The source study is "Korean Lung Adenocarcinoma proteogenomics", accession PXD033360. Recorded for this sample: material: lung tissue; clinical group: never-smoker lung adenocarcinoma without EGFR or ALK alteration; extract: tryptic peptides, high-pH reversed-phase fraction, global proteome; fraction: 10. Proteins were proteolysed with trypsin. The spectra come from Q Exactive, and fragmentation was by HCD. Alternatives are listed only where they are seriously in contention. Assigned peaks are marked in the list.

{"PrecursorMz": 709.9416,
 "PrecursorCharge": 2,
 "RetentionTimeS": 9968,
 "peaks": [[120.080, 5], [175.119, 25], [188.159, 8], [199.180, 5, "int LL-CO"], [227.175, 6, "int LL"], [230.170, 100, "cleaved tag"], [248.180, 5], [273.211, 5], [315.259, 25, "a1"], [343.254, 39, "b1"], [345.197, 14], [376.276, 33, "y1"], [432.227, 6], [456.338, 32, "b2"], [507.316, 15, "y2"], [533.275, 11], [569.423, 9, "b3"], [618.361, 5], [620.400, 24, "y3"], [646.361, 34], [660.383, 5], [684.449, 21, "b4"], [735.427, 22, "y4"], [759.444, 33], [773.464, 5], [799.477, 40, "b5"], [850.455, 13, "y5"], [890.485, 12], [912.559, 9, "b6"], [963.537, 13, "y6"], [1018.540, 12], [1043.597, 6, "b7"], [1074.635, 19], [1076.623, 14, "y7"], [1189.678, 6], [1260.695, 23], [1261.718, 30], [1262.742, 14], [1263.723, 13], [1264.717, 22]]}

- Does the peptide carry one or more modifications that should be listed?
  Yep: a TMT 6/10/11-plex tag on the N-terminus and a TMT 6/10/11-plex tag on K8.

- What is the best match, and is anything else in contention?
  [+229.1629]-ILLDDLMK[+229.1629], probability 99%